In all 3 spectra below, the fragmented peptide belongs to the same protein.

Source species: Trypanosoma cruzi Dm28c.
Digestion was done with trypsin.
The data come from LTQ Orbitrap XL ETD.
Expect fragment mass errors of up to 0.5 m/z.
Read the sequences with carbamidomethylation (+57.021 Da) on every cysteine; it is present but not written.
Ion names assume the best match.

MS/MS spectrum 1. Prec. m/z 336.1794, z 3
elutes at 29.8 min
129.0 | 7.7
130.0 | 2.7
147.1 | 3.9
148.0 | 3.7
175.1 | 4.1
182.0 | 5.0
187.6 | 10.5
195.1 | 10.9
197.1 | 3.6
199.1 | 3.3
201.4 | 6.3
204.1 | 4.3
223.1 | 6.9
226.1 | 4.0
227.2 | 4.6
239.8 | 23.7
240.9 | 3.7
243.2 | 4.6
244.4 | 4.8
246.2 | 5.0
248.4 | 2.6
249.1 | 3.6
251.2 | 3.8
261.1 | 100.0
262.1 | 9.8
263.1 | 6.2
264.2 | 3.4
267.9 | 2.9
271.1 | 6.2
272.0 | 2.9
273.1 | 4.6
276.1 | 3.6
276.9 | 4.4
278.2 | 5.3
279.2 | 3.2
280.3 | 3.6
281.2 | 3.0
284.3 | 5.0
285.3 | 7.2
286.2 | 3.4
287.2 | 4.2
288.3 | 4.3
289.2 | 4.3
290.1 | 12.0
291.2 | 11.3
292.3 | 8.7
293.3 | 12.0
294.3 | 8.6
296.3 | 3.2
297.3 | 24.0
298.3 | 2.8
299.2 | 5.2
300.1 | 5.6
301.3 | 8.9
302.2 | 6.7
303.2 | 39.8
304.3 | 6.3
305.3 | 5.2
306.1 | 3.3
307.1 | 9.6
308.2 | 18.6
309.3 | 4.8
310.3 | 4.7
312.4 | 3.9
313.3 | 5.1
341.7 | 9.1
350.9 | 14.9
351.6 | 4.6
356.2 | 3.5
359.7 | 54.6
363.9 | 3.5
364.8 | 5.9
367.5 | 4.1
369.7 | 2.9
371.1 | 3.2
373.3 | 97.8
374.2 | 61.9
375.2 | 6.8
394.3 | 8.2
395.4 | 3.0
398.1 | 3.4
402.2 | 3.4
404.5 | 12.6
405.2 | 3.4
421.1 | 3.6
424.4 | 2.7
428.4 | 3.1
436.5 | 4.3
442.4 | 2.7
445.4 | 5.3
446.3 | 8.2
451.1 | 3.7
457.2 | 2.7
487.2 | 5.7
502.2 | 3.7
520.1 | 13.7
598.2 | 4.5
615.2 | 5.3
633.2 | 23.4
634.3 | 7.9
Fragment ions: 147.1 is y1, 204.1 is y2, 261.1 is y3, 187.6 is y4++, 487.2 is y5, 446.3 is y8++, 520.1 is b4, 633.2 is b5, 634.3 is b5 isotope
Putative IDs:
1. DM(+15.99)KELLGGK: 0.99

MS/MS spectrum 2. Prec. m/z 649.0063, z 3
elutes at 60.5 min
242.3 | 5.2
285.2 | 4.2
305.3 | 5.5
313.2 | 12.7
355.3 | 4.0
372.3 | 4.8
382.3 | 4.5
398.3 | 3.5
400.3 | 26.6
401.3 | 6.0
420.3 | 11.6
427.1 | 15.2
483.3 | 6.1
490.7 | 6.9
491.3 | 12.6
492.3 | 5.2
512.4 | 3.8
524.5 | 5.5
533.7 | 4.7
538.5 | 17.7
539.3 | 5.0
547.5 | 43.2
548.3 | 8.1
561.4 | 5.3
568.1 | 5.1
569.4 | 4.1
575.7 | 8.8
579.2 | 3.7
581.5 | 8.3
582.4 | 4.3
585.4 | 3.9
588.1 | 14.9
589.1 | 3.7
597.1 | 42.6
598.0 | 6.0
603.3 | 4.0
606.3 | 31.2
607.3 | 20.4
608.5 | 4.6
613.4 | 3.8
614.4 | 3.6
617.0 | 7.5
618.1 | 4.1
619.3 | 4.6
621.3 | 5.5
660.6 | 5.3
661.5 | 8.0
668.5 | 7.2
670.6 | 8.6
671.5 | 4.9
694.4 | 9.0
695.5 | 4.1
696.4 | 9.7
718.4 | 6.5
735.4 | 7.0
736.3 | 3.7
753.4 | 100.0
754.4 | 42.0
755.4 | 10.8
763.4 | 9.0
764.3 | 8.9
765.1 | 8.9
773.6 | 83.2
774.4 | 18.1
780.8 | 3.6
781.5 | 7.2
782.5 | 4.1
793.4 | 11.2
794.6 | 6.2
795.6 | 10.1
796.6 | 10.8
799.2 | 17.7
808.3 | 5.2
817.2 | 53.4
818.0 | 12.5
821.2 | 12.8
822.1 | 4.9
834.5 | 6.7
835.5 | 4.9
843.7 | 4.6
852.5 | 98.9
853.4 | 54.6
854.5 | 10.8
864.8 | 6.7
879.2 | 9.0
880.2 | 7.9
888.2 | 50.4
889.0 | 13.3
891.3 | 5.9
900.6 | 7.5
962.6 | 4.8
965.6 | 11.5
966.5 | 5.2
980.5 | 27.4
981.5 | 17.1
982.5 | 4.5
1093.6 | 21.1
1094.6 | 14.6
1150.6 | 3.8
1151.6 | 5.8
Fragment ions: 305.3 is y3, 420.3 is y4, 491.3 is y5, 606.3 is y6, 753.4 is y7, 965.6 is y9, 1150.6 is y11, 575.7 is y11++, 773.6 is y16++, 817.2 is y17++, 888.2 is y19++, 242.3 is b3, 313.2 is b4, 400.3 is b5, 696.4 is b9, 795.6 is b10, 980.5 is b12, 597.1 is b14++, 670.6 is b15++, 763.4 is b17++, 821.2 is b18++, 735.4 is y7-H2O, 879.2 is y19-H2O++, 382.3 is b5-H2O, 588.1 is b14-H2O++, 427.1 is b11++ or y8++, 538.5 is b13-H2O++ or y10-H2O++, 547.5 is y10++ or b13++, 1093.6 is y10 or b13, 401.3 is b5 isotope, 492.3 is y5 isotope, 754.4 is y7 isotope, 966.5 is y9 isotope, 981.5 is b12 isotope
Putative IDs:
1. GLAASPGAAVGQIVFDADSAK: 0.99

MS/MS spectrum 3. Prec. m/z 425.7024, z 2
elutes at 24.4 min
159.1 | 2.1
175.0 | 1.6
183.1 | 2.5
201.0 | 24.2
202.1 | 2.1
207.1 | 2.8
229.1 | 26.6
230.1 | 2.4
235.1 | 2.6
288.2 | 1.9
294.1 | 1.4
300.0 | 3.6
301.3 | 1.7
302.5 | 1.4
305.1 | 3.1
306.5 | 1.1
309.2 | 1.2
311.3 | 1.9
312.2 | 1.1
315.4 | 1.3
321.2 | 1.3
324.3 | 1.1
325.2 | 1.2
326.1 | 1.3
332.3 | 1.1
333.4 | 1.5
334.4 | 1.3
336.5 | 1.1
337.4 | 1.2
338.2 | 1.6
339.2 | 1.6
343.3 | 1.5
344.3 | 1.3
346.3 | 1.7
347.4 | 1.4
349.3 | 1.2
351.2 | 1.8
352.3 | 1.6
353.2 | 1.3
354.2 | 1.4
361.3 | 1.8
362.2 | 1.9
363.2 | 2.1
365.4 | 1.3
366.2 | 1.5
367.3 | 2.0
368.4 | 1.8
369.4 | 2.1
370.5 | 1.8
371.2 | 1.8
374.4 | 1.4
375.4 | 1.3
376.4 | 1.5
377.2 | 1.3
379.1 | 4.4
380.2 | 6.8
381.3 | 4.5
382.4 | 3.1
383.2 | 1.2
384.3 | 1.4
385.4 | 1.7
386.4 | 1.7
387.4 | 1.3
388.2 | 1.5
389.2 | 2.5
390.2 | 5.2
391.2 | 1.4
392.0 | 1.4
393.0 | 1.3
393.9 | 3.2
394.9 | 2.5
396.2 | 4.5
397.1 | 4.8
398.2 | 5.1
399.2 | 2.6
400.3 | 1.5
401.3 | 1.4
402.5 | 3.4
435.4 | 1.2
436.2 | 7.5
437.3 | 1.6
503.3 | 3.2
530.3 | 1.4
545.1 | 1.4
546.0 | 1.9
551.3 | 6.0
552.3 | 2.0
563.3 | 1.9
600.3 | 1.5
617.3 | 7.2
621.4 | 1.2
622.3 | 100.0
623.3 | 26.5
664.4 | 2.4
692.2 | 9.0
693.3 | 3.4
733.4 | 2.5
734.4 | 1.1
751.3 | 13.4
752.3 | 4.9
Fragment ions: 305.1 is y3, 436.2 is y4, 551.3 is y5, 622.3 is y6, 751.3 is y7, 229.1 is b2, 733.4 is y7-H2O, 397.1 is b4-H2O, 201.0 is a2, 437.3 is y4 isotope, 552.3 is y5 isotope, 623.3 is y6 isotope, 734.4 is y7-H2O isotope, 752.3 is y7 isotope
Putative IDs:
1. VEADMGTK: 0.95

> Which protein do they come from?
pyruvate, phosphate dikinase (TCDM_00696, V5BBD4).

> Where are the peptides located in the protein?
DMKELLGGK (20-28), VEADMGTK (77-84), GLAASPGAAVGQIVFDADSAK (423-443).

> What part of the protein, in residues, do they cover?
Sequence coverage: 38/794 residues, 5%.